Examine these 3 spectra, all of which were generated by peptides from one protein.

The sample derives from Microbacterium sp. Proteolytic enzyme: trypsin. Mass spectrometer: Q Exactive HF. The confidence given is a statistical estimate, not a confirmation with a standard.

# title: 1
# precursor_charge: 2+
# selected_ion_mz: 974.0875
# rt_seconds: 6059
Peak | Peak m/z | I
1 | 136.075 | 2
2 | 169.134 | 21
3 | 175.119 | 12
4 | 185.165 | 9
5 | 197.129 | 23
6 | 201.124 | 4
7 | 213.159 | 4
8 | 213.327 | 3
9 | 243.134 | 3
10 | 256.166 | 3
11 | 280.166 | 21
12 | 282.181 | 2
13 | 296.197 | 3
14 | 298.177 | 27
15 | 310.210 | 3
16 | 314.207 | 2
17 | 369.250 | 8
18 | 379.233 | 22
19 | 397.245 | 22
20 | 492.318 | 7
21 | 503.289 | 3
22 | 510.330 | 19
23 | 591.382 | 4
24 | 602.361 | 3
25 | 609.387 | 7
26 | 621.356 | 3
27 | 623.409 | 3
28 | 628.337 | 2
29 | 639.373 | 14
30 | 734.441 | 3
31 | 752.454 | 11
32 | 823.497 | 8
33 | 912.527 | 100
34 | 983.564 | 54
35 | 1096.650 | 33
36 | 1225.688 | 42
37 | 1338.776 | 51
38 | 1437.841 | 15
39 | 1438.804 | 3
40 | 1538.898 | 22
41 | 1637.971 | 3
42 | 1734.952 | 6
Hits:
- LVPVTVIELAPNVVTQVR (confident, 99%)
Matched peaks:
- 169.134: internal VP-CO
- 175.119: y1+
- 185.165: a2+
- 197.129: internal VP
- 201.124: internal VT
- 213.159: b2+
- 243.134: internal IE
- 280.166: internal PVT-H2O
- 282.181: internal LAP
- 296.197: internal VPV
- 298.177: internal PVT
- 310.210: b3+
- 314.207: internal TVI
- 397.245: internal VPVT
- 492.318: b5-H2O+
- 503.289: y4+
- 510.330: b5+
- 591.382: b6-H2O+
- 602.361: y5+
- 609.387: b6+
- 639.373: internal PVTVIE
- 912.527: y8+
- 983.564: y9+
- 1096.650: y10+
- 1225.688: y11+
- 1338.776: y12+
- 1437.841: y13+
- 1538.898: y14+
- 1637.971: y15+

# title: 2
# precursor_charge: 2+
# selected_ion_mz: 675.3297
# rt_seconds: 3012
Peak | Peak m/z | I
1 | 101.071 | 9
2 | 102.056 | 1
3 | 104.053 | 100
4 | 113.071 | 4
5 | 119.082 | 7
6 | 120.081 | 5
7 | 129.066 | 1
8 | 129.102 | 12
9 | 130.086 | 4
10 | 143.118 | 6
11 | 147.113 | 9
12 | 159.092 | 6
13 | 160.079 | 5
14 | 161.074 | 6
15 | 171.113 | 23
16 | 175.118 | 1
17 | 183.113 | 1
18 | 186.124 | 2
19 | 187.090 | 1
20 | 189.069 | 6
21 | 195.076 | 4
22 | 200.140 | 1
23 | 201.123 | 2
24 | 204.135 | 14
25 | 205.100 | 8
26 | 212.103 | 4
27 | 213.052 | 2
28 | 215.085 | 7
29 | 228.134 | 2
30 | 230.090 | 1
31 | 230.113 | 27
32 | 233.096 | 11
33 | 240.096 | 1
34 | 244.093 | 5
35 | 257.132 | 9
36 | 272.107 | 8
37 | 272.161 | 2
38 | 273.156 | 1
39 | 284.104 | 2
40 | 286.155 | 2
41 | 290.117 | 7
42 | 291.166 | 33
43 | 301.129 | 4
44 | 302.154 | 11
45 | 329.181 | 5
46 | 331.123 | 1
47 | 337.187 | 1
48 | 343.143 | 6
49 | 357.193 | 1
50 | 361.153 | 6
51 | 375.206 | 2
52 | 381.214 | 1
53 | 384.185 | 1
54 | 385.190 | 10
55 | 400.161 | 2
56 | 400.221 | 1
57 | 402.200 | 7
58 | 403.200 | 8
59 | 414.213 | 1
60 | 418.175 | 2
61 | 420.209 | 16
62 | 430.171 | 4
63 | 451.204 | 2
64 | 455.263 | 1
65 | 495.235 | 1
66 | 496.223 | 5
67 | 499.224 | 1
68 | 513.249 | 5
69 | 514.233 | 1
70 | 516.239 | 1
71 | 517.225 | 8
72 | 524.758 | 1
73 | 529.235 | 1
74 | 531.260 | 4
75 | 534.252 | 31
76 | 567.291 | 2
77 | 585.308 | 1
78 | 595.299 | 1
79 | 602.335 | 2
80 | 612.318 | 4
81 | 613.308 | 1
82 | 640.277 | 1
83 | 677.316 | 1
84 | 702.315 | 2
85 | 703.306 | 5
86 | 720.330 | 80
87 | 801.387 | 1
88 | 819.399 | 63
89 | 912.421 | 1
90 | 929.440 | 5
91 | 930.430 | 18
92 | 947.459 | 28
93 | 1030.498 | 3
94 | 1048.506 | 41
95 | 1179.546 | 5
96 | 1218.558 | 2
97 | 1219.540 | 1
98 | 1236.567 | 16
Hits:
- LGMTQVWNESGK (confident, 99%)
Matched peaks:
- 101.071: immonium Q
- 102.056: immonium E
- 104.053: immonium M
- 129.102: y1-H2O+
- 130.086: y1-NH3+
- 143.118: a2+
- 147.113: y1+
- 159.092: immonium W
- 161.074: internal GM-CO
- 171.113: b2+
- 186.124: y2-H2O+
- 189.069: internal GM
- 200.140: internal QV-CO
- 204.135: y2+
- 205.100: internal MT-CO
- 212.103: internal TQ-H2O
- 215.085: internal MT-H2O
- 228.134: internal QV
- 230.113: internal TQ
- 233.096: internal MT
- 244.093: internal NE
- 272.107: internal GMT-H2O
- 273.156: y3-H2O+
- 286.155: internal VW
- 290.117: internal GMT
- 291.166: y3+
- 301.129: internal WN
- 302.154: b3+
- 329.181: internal TQV
- 331.123: internal NES
- 343.143: internal MTQ-H2O
- 361.153: internal MTQ
- 375.206: a4+
- 385.190: b4-H2O+
- 402.200: y4-H2O+
- 403.200: b4+
- 414.213: internal QVW
- 418.175: internal GMTQ
- 420.209: y4+
- 430.171: internal WNE
- 513.249: b5-H2O+
- 514.233: b5-NH3+
- 516.239: y5-H2O+
- 517.225: y5-NH3+
- 524.758: y9++
- 531.260: b5+
- 534.252: y5+
- 612.318: b6-H2O+
- 702.315: y6-H2O+
- 703.306: y6-NH3+
- 720.330: y6+
- 801.387: y7-H2O+
- 819.399: y7+
- 929.440: y8-H2O+
- 930.430: y8-NH3+
- 947.459: y8+
- 1030.498: y9-H2O+
- 1048.506: y9+
- 1179.546: y10+
- 1218.558: y11-H2O+
- 1219.540: y11-NH3+
- 1236.567: y11+

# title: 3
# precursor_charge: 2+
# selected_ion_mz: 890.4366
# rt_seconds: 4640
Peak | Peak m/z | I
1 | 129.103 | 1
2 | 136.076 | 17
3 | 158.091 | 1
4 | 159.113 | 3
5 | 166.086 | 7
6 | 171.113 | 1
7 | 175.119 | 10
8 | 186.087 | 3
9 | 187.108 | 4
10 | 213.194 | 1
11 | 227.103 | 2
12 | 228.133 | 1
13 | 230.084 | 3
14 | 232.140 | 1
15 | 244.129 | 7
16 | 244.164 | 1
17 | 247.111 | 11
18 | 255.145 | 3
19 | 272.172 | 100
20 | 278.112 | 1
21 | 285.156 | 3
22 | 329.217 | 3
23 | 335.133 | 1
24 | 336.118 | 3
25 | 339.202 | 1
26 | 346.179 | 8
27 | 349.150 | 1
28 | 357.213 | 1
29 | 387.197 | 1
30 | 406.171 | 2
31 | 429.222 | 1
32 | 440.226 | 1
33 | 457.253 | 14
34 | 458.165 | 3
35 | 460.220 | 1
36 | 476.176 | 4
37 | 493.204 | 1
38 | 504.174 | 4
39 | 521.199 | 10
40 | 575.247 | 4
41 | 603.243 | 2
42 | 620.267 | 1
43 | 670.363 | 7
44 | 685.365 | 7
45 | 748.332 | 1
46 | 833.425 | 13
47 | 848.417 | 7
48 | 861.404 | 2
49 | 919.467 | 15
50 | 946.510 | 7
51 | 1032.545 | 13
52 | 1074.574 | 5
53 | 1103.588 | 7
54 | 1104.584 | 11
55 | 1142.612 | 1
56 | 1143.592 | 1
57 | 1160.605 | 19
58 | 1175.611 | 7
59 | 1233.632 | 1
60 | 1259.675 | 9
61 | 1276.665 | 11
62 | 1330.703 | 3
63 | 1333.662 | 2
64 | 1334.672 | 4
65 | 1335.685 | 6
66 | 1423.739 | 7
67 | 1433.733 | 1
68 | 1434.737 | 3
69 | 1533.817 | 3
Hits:
- DGYNAVQIAYGQIDPR (confident, 99%)
Matched peaks:
- 136.076: immonium Y
- 158.091: y1-NH3+
- 171.113: internal AV
- 175.119: y1+
- 186.087: internal NA
- 228.133: internal VQ
- 255.145: y2-NH3+
- 272.172: y2+
- 278.112: internal YN
- 285.156: internal NAV
- 335.133: internal GYN
- 336.118: b3+
- 349.150: internal YNA
- 387.197: y3+
- 406.171: internal GYNA
- 493.204: a5+
- 504.174: b5-NH3+
- 521.199: b5+
- 603.243: b6-NH3+
- 620.267: b6+
- 685.365: y6+
- 748.332: b7+
- 848.417: y7+
- 861.404: b8+
- 919.467: y8+
- 1032.545: y9+
- 1143.592: y10-NH3+
- 1160.605: y10+
- 1259.675: y11+
- 1330.703: y12+

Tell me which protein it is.
Large ribosomal subunit protein uL3 (rplC, A0AAJ5V914, Microbacterium maritypicum).

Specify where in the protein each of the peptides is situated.
LGMTQVWNESGK (17-28), LVPVTVIELAPNVVTQVR (29-46), DGYNAVQIAYGQIDPR (51-66).

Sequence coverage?
covered=46; length=219 residues; coverage=21%